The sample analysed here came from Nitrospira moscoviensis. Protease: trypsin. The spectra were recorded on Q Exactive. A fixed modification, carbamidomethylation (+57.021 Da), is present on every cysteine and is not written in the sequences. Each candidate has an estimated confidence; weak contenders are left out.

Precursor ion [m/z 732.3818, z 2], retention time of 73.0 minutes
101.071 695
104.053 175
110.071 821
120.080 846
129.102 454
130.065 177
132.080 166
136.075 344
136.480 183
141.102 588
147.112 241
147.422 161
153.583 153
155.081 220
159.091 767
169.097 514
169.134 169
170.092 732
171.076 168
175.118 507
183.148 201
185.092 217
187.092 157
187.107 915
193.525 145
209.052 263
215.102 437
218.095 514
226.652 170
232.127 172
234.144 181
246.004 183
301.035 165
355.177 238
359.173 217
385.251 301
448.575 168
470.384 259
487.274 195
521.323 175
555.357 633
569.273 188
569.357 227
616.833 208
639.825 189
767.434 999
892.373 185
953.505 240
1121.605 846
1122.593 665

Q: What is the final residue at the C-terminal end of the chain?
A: Residue: arginine (R).

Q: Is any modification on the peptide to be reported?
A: No modification to report.

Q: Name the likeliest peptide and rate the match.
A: DVQPAWPDAVPLR (confident)

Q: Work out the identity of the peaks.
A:
101.071 → Q immonium
159.091 → W immonium
175.118 → y1
187.107 → a2
215.102 → b2
385.251 → y3
555.357 → y5
616.833 → y11-NH3 2+
767.434 → y7
892.373 → b8-NH3
953.505 → y8
1121.605 → y10